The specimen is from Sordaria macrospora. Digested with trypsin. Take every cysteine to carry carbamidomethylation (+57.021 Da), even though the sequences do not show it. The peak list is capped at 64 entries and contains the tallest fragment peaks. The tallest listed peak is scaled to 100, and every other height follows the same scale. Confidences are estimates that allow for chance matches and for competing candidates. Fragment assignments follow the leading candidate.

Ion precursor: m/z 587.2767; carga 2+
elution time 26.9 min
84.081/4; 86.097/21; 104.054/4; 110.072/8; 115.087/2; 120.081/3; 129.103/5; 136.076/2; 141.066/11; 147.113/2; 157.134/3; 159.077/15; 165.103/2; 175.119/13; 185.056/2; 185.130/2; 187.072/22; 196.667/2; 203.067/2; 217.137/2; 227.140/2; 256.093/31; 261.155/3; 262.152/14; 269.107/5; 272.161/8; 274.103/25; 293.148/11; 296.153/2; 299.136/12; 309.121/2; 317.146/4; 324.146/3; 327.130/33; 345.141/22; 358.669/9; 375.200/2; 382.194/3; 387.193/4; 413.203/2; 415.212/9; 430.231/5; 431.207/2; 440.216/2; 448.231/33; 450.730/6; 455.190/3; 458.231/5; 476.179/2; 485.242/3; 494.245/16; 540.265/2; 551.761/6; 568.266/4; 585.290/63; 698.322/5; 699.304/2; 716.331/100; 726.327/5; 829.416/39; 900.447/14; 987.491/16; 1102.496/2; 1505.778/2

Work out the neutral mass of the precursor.
1172.539 Da [(m/z − 1.00728) × 2].

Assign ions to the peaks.
175.119 y1+
262.152 y2+
448.231 y3+
585.290 y4+
716.331 y5+
358.669 y5++
829.416 y6+
415.212 y6++
900.447 y7+
450.730 y7++
987.491 y8+
494.245 y8++
551.761 y9++
187.072 b2+
274.103 b3+
345.141 b4+
458.231 b5+
726.327 b7+
431.207 y3-NH3+
568.266 y4-NH3+
698.322 y5-H2O+
699.304 y5-NH3+
485.242 y8-H2O++
256.093 b3-H2O+
327.130 b4-H2O+
440.216 b5-H2O+
159.077 a2+
317.146 a4+
430.231 a5+
157.134 internal AI-CO
185.056 internal DS-H2O
185.130 internal AI
203.067 internal DS
269.107 internal MH
272.161 internal SAI
296.153 internal HW-CO
324.146 internal HW
382.194 internal IMH
455.190 internal MHW
86.097 Imm-L/I
104.054 Imm-M
110.072 Imm-H

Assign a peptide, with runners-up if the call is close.
* ADSAIMHWSR	secure, 99%

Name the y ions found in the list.
y1, y2, y3, y4, y5, y6, y7, y8 and y9.